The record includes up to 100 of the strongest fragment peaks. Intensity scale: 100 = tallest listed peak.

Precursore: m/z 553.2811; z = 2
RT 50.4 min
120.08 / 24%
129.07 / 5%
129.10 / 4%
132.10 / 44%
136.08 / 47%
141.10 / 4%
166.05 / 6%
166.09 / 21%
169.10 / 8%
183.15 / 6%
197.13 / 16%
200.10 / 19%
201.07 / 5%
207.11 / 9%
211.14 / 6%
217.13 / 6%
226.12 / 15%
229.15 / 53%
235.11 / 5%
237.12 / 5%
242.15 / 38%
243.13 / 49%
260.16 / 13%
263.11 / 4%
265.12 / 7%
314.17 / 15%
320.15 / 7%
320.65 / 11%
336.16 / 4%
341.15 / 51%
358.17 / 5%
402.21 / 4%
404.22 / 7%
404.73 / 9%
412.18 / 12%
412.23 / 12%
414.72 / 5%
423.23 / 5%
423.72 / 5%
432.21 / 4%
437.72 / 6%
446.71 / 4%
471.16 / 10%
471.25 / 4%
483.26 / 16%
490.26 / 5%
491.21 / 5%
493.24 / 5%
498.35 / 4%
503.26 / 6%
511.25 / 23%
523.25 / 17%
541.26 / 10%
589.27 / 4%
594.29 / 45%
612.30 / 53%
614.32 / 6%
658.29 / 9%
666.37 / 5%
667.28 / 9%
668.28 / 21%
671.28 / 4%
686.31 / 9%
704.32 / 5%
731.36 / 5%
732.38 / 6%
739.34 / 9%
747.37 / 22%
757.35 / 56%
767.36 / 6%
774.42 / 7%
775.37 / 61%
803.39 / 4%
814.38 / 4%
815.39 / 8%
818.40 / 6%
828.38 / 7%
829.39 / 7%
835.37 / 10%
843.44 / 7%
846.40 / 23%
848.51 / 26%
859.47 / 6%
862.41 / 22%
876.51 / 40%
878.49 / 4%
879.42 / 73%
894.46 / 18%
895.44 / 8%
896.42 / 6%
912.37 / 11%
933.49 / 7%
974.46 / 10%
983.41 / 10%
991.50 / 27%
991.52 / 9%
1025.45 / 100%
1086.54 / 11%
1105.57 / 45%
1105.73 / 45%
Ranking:
1) APQDVTYAQL (secure, 99%)
Modifications: none
Mass error: +2.3 ppm
Intensity explained: 38%
Backbone bonds with an ion: 7 of 9
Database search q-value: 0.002
Precursor neutral mass: 1104.548 Da
Order not shown by the fragments: A1-P2, Q3-D4
Annotated peaks: 132.10 is y1; 136.08 is immonium Y; 141.10 is a2; 169.10 is b2; 242.15 is y2-H2O; 243.13 is y2-NH3; 260.16 is y2; 314.17 is y3-NH3; 336.16 is int(TYA); 341.15 is int(PQD); 412.18 is b4; 483.26 is a5; 493.24 is b5-H2O; 511.25 is b5; 541.26 is int(PQDVT); 594.29 is b6-H2O; 612.30 is b6; 757.35 is b7-H2O; 775.37 is b7; 818.40 is a8; 828.38 is b8-H2O; 846.40 is b8; 974.46 is b9

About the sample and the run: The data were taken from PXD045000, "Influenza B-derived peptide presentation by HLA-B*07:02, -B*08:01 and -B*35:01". The sample was prepared from Homo sapiens. Conditions of this sample: strain: C1R.B*07:02; material: B-lymphoblastoid cells; genotype: transfected with HLA-B*07:02; treatment: uninfected; extract: HLA class I peptides immunopurified with W6/32 antibody; fraction: pool 4. The analysis was done without digesting the sample with a protease. MS instrument: Q Exactive.